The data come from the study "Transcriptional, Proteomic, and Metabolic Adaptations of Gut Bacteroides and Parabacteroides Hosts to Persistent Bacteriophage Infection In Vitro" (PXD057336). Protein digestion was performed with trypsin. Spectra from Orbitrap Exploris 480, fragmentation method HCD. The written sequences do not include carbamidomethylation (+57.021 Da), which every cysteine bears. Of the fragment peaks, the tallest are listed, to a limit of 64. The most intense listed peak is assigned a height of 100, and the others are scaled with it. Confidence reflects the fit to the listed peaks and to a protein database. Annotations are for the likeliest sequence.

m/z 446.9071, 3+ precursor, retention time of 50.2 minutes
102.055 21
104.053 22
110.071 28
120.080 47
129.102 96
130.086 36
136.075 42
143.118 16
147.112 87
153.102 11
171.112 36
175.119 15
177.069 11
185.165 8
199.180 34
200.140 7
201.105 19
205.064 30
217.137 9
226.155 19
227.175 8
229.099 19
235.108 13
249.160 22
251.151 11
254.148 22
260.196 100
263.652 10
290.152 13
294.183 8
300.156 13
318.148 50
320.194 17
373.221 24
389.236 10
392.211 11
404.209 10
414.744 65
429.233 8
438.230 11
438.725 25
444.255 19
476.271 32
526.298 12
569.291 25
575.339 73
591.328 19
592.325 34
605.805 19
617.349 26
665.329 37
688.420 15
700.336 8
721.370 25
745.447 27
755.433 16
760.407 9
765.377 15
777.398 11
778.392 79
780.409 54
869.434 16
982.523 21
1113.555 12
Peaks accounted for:
y1 +K 147.112
y3 +LE 389.236
y4 +H 526.298
y4(2+) 263.652
y5(2+) +L 320.194
y7 +DD 869.434
y8 +I 982.523
y9 +M 1113.555
y10(2+) +P 605.805
y10(3+) 404.209
b2 +KP 226.155
b6 700.336
y1-H2O 129.102
y1-NH3 130.086
immonium E 102.055
immonium M 104.053
immonium H 110.071
Top hit: KPMIDDLHLEK
Match confidence: confident, 98%
Next best: n/a
Explained intensity: 27%
Cleavages seen: 8 of 10
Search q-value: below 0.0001
Order taken from the database: L9-E10